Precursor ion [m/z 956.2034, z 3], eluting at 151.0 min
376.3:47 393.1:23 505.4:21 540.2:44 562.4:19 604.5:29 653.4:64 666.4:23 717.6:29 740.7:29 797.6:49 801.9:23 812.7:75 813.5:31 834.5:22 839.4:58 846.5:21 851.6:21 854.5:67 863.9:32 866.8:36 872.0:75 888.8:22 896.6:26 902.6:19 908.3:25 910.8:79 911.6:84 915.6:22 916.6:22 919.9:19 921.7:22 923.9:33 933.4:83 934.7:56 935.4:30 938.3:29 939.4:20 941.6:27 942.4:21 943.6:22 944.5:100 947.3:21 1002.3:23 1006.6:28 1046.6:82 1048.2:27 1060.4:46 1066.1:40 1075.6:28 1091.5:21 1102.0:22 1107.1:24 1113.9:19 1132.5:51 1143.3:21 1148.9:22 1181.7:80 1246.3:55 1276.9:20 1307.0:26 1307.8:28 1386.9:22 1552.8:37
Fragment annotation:
376.3  y1 +K[TMT6plex]
505.4  y2 +E
604.5  y3 +V
717.6  y4 +L
846.5  y5 +E
933.4  y6 +S
1046.6  y7 +L
1386.9  y10 +LNI
740.7  b11²⁺
797.6  b12²⁺ +L
854.5  b13²⁺ +N
910.8  b14²⁺ +I
1075.6  b17²⁺ +LSE
1132.5  b18²⁺ +L
1181.7  b19²⁺ +V
1246.3  b20²⁺ +E
915.6  y6-H2O
1002.3  b16-H2O²⁺
Plausible peptides:
  [TMT6plex]-NEDVNTNLTHLLNILSELVEK[TMT6plex] (confidence 99%)
Mods: a TMT 6/10/11-plex tag on the N-terminus and a TMT 6/10/11-plex tag on K21 | Precursor error: +1.1 ppm | Bonds covered: 10 of 20 | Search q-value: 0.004 | Order taken from the database: N1-L11

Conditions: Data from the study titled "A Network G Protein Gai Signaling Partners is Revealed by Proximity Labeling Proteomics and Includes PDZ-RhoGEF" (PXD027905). Organism of origin: Homo sapiens. The protease used was trypsin. MS instrument: Orbitrap Fusion | fragmentation: CID. Fragments were measured at unit resolution, so match them within 0.5 m/z.